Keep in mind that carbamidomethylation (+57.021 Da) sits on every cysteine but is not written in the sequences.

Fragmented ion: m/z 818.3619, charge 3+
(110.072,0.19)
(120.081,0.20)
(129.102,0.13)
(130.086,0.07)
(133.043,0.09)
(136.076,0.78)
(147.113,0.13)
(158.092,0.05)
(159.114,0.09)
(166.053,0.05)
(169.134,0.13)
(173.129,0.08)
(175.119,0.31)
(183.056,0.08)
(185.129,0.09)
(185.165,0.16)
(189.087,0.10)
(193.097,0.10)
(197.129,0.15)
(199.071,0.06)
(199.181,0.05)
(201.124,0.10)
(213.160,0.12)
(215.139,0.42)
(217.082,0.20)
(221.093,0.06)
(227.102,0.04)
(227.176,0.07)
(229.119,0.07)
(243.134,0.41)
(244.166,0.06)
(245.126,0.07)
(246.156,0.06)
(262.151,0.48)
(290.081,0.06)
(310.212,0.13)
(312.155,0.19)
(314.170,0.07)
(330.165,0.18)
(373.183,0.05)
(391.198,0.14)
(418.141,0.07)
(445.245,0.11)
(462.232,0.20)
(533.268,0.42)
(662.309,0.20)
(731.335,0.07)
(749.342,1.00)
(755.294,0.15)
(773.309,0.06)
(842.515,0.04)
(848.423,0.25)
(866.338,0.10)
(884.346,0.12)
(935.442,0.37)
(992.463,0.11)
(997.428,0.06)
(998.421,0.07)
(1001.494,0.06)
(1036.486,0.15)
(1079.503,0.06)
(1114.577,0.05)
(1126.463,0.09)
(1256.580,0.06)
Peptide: IESLCEQLEAGYTSVSEAAESR with an aluminium ion in place of three protons (+23.958 Da) (unlocalised) - probable
Taxon: Spodoptera frugiperda
Fragment assignments: 175.119 (y1 +R) | 262.151 (y2 +S) | 391.198 (y3 +E) | 462.232 (y4 +A) | 533.268 (y5 +A) | 662.309 (y6 +E) | 749.342 (y7 +S) | 848.423 (y8 +V) | 935.442 (y9 +S) | 1036.486 (y10 +T) | 1256.580 (y12 +GY) | 243.134 (b2 +IE) | 330.165 (b3 +S) | 884.346 (b7) | 997.428 (b8 +L) | 1126.463 (b9 +E) | 158.092 (y1-NH3) | 245.126 (y2-NH3) | 373.183 (y3-H2O) | 731.335 (y7-H2O) | 312.155 (b3-H2O) | 866.338 (b7-H2O) | 215.139 (a2) | 173.129 (int SL-CO) | 189.087 (int TS) | 193.097 (int GY-CO) | 199.071 (int ES-H2O) | 201.124 (int SL) | 217.082 (int ES) | 221.093 (int GY) | 314.170 (int LEA) | 133.043 (C(cam) immonium) | 136.076 (Y immonium)

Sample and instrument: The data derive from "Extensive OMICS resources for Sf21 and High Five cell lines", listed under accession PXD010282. Species in the dataset: Spodoptera frugiperda and Trichoplusia ni. Sample details: strain: Sf21; material: cells; extract: tryptic peptides, high pH reversed-phase prefractionated; method: MaxQuant Andromeda peak list, HCD FTMS. Peptides were generated by digestion with trypsin. Processing: isotope clusters collapsed and converted to charge 1; other peaks left as measured.